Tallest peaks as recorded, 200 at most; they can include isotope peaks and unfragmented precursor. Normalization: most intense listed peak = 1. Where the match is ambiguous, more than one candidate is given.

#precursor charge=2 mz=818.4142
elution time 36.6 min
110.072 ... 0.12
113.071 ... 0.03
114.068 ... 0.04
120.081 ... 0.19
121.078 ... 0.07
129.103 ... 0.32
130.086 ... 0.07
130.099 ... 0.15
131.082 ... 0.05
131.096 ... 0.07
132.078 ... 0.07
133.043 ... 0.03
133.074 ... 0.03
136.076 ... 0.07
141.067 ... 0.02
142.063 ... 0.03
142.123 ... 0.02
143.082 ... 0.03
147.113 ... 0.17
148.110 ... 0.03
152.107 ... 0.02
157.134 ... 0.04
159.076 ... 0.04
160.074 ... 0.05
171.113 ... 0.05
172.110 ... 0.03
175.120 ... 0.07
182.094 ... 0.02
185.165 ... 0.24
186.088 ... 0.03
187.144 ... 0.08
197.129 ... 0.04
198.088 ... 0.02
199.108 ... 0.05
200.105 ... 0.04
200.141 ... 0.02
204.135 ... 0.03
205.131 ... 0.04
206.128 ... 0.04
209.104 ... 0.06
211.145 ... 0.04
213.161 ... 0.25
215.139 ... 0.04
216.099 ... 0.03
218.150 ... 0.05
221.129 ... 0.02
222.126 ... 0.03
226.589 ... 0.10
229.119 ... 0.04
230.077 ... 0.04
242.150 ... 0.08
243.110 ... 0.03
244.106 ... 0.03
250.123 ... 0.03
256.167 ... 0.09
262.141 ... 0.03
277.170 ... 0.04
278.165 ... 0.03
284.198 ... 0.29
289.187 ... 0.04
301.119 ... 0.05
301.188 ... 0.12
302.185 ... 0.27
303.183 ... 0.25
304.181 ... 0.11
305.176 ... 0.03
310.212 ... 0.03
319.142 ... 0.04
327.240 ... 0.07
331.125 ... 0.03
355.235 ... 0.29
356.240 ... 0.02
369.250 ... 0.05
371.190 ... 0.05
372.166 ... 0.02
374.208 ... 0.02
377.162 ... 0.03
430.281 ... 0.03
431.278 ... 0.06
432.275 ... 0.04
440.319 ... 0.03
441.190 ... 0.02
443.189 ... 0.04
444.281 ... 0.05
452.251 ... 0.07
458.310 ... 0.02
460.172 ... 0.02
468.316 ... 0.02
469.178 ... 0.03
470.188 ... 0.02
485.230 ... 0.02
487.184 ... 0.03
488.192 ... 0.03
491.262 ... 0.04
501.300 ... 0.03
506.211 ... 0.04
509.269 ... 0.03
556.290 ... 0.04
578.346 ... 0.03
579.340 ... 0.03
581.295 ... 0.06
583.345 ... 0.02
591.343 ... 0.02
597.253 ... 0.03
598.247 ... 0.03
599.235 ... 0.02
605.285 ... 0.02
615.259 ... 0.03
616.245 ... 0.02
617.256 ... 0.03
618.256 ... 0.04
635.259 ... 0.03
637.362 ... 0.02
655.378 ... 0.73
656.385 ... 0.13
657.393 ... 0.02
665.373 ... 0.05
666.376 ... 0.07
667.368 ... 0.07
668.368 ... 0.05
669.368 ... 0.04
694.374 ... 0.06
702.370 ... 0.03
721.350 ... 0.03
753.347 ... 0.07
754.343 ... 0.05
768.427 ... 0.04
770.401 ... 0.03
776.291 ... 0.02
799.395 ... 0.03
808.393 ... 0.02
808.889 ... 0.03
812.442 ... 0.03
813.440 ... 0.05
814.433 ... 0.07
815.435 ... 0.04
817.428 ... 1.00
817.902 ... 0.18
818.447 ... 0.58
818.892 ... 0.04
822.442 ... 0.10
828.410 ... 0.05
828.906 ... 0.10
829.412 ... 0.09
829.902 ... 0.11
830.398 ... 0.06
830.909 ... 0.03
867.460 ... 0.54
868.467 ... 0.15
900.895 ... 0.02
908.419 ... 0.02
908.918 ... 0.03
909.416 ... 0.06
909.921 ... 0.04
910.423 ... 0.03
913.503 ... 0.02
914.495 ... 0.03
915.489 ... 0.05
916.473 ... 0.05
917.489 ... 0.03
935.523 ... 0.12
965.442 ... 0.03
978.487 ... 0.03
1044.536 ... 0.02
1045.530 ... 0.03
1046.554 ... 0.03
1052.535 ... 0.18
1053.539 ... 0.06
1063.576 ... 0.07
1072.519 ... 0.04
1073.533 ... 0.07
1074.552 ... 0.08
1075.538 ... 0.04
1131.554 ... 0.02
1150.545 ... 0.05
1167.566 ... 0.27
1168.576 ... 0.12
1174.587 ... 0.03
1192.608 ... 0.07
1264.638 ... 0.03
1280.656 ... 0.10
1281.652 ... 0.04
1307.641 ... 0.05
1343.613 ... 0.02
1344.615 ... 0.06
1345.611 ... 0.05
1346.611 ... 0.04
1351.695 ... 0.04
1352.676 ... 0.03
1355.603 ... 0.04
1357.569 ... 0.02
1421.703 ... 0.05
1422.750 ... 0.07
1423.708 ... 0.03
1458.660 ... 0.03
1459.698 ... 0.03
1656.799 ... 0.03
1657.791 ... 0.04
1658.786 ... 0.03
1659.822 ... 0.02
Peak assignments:
147.113,y1
218.150,y2
289.187,y3
452.251,y4
581.295,y5
694.374,y6
822.442,y7
935.523,y8
1063.576,y9
1192.608,y10
1307.641,y11
1421.703,y12
215.139,b2
129.103,y1-H2O
130.086,y1-NH3
200.141,y2-H2O
1046.554,y9-NH3
197.129,b2-H2O
1167.566,b10-NH3
187.144,a2
301.188,a3
136.076,imm(Y)
1168.576,b10-NH3 isotope
Best hit: LTNDEQLQLEYAAK - high
Modified residues: none
Calculated monoisotopic mass: 1634.8152 Da
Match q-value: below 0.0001
Order not fixed by the main ion series: L1-T2
Looks chimeric with: LVAAIDGQPDPGGPTVK (2+, m/z 817.94): b2 213.161, b3 284.198, b4 355.235, y4 444.281, b5 468.316, b6 583.345, y7 655.378, b8 768.427, y8 770.401, y9 867.460, y11 1052.535, y13 1280.656, y14 1351.695

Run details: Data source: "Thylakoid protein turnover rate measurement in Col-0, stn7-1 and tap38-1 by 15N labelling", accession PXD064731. The specimen is from Arabidopsis thaliana. Peptides were generated by digestion with trypsin. Spectra were recorded on Orbitrap Exploris 240 using HCD fragmentation.